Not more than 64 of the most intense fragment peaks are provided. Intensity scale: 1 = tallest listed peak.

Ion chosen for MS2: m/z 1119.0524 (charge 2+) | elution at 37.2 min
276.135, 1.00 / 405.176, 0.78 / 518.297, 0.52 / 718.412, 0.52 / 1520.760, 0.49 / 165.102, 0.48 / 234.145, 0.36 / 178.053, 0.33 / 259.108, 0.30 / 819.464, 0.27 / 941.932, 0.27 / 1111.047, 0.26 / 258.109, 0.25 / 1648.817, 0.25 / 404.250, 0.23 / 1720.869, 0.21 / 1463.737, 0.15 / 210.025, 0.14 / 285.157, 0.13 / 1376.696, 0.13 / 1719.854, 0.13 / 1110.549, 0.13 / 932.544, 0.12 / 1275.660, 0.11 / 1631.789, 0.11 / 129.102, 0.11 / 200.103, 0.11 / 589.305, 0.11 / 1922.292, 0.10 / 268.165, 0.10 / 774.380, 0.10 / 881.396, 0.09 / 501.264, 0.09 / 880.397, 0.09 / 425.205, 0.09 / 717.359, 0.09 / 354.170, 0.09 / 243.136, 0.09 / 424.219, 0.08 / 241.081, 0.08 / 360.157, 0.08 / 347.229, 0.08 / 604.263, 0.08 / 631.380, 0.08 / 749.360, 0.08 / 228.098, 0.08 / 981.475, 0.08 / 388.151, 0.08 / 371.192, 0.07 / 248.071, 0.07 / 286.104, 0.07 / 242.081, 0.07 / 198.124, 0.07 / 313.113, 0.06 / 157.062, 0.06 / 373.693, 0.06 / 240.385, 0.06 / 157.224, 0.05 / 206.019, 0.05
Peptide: FQELAQGSTNNDLTSINGLSK [near certain]
Molecular formula: C94H153N27O36
Matched intensity: 72%
Cleavages seen: 16 of 20
Source protein: Calcium-dependent cell adhesion molecule 1 (cadA, P54657)
Neutral mass: 2236.090 Da
Residues the ladder does not order: F1-Q2, N10-D12, S20-K21
Explained peaks:
ion	m/z
y1-H2O	129.102
int AQ	200.103
y2	234.145
int EL	243.136
int QE	258.109
b2-NH3	259.108
b2	276.135
int ING	285.157
y3	347.229
int QEL	371.192
b3-NH3	388.151
y4	404.250
b3	405.176
y5-NH3	501.264
y5	518.297
b5	589.305
y6	631.380
b6	717.359
y7	718.412
b7	774.380
y8	819.464
y9	932.544
parent-NH3 2+	1110.549
parent-NH3 2+ iso1	1111.047
y12	1275.660
y13	1376.696
y14	1463.737
y15	1520.760
y16-NH3	1631.789
y16	1648.817
y17	1719.854
y17 iso1	1720.869

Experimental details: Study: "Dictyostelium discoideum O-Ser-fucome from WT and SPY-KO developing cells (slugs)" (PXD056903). Organism(s): Dictyostelium discoideum. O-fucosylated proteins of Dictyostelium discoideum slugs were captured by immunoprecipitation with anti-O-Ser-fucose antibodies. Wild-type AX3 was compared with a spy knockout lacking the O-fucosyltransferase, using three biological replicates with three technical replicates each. Sample details: strain: AX3; genotype: wild type; treatment: immunoprecipitation with anti-O-Ser-fucose antibody; extract: anti-FOS immunoprecipitate. Enzymatic digestion was performed using trypsin. Note that the data were acquired on Q Exactive Plus with HCD fragmentation.